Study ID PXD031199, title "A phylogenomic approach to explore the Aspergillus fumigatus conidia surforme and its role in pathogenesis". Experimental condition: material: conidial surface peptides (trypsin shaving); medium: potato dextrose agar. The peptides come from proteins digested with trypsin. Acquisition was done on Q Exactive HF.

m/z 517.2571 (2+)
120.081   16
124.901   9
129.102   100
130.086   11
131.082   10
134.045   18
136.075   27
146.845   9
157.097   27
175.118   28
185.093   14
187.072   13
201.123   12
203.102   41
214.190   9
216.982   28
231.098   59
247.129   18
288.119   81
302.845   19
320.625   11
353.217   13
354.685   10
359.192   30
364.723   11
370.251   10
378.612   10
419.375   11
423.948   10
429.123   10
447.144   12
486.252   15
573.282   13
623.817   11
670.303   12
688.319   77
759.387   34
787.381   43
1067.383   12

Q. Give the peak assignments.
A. 134.045 y1 +D, 247.129 y2 +I, 486.252 b4, 573.282 b5 +S, 688.319 b6 +D, 787.381 b7 +V, 353.217 b3-18, 670.303 b6-18, 214.190 a2, 759.387 a7

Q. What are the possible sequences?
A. KLEDSDVID - very high

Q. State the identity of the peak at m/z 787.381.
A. The ion b7 accounts for m/z 787.381: the first 7 residues (KLEDSDV), charge 1+.

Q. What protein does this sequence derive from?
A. Uncharacterized protein (CNMCM8927_007681, A0AAN5YNG4, Aspergillus lentulus), residues 84 to 92; it is shared, with other genes numbering 2.

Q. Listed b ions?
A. b4, b5, b6 and b7.